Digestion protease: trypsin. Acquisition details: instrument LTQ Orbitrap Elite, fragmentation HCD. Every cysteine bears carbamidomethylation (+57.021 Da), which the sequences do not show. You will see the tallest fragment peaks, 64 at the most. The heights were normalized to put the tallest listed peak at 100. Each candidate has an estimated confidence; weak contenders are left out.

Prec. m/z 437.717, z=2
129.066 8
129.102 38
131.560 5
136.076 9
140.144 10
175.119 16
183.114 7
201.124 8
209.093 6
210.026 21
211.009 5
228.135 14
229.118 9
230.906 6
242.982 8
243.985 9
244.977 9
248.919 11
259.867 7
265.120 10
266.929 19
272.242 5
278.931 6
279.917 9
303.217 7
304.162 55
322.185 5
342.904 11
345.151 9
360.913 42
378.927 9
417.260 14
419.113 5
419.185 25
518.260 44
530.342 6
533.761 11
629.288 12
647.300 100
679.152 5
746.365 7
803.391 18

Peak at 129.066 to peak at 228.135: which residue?
Subtraction gives 99.069, which matches the residue mass of valine (V) (99.068).

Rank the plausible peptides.
AGVEVDER
Confidence in the match: 99%

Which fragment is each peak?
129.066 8 b2+
129.102 38 unknown
131.560 5 unknown
136.076 9 unknown
140.144 10 unknown
175.119 16 y1+
183.114 7 unknown
201.124 8 internal-VE-CO
209.093 6 unknown
210.026 21 unknown
211.009 5 unknown
228.135 14 b3+
229.118 9 internal-VE
230.906 6 unknown
242.982 8 unknown
243.985 9 unknown
244.977 9 unknown
248.919 11 unknown
259.867 7 unknown
265.120 10 unknown
266.929 19 unknown
272.242 5 unknown
278.931 6 unknown
279.917 9 unknown
303.217 7 unknown
304.162 55 y2+
322.185 5 unknown
342.904 11 unknown
345.151 9 unknown
360.913 42 unknown
378.927 9 unknown
417.260 14 unknown
419.113 5 unknown
419.185 25 y3+
518.260 44 y4+
530.342 6 unknown
533.761 11 unknown
629.288 12 y5-H2O+
647.300 100 y5+
679.152 5 unknown
746.365 7 y6+
803.391 18 y7+

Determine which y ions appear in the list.
y1, y2, y3, y4, y5, y6 and y7.

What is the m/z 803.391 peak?
m/z 803.391, ion y7+, the last 7 residues (GVEVDER), charge 1+.

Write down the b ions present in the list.
b2 and b3.